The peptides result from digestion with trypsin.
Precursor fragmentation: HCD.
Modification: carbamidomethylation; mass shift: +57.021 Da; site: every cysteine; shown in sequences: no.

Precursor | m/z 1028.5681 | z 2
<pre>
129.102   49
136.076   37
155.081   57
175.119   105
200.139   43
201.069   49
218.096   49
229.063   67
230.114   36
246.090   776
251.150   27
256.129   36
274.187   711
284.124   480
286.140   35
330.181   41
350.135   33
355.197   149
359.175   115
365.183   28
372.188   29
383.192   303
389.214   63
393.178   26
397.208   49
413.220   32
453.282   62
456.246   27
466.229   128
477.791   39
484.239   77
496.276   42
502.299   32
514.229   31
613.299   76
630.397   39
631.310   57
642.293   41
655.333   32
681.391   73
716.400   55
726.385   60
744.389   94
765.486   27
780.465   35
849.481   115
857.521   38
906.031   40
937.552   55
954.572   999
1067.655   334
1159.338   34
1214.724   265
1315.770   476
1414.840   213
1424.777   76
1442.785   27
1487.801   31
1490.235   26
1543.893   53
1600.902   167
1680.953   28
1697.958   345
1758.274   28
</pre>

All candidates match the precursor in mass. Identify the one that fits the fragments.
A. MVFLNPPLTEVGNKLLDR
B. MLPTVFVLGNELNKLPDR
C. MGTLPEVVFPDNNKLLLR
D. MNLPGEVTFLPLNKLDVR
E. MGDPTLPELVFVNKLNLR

Candidate D.

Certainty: 99%
Assignments: y1 +R = 175.119, y2 +V = 274.187, y3 +D = 389.214, y4 +L = 502.299, y5 +K = 630.397, y7 +LN = 857.521, y8 +P = 954.572, y9 +L = 1067.655, y10 +F = 1214.724, y11 +T = 1315.770, y12 +V = 1414.840, y13 +E = 1543.893, y14 +G = 1600.902, y15 +P = 1697.958, y15(2+) = 849.481, y16(2+) +L = 906.031, b2 +MN = 246.090, b3 +L = 359.175, b6 +PGE = 642.293, y3-17 = 372.188, y8-17 = 937.552, b2-17 = 229.063, a2 = 218.096, PG internal = 155.081, PGE internal = 284.124, GEV internal = 286.140, PGEV internal = 383.192, LPGE internal = 397.208, PLNK internal = 453.282, PGEVT internal = 484.239, PGEVTF internal = 631.310, PLNKLD internal = 681.391